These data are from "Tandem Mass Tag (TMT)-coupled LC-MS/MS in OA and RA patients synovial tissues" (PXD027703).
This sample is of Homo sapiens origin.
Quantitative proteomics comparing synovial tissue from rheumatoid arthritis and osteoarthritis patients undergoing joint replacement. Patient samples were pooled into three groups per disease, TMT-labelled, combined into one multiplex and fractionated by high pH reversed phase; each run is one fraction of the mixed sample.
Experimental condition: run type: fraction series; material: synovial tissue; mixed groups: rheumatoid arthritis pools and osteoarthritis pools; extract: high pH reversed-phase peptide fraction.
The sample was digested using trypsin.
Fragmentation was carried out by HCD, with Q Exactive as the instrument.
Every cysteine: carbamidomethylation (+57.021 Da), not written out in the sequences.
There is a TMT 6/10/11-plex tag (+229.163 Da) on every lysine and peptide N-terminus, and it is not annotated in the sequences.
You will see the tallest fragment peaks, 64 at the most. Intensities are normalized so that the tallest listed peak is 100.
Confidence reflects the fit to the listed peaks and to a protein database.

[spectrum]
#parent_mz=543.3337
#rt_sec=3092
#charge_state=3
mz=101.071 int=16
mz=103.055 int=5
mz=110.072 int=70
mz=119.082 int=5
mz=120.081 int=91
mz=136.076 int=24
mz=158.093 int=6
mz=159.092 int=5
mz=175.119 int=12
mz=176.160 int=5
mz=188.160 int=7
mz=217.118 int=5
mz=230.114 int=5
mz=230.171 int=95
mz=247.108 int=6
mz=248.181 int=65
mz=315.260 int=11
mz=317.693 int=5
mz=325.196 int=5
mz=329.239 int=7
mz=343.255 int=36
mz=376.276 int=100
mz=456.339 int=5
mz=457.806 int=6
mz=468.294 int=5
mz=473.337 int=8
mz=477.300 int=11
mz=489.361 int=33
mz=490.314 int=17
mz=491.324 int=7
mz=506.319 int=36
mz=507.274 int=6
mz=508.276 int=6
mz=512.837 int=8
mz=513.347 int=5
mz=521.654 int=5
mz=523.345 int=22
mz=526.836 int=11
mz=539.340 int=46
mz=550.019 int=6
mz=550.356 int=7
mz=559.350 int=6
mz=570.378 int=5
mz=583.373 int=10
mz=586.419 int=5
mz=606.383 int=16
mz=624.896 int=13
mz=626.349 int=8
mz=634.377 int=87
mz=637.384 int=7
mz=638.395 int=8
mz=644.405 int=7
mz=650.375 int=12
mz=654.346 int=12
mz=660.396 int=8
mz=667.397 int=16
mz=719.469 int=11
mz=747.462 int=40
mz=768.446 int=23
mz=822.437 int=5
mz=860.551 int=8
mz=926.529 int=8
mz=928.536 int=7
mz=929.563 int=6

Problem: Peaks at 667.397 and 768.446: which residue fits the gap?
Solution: Taking the difference yields 101.049, in agreement with threonine (T), residue mass 101.048.

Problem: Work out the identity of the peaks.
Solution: 376.276 [y1 +K], 539.340 [y2 +Y], 667.397 [y3 +Q], 768.446 [y4 +T], 343.255 [b1 +L], 506.319 [b2 +Y], 634.377 [b3 +Q], 747.462 [b4 +L], 860.551 [b5 +L], 650.375 [y3-NH3], 315.260 [a1], 606.383 [a3], 719.469 [a4], 101.071 [Imm-Q], 136.076 [Imm-Y], 230.171 [tag ion]

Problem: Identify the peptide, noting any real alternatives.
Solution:
- LYQLLTQYK	99%

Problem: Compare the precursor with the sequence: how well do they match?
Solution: The calculated m/z is 543.3323, so the error is +2.6 ppm.

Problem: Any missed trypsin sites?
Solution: Missed sites: 0.

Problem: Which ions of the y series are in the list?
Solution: y1, y2, y3 and y4.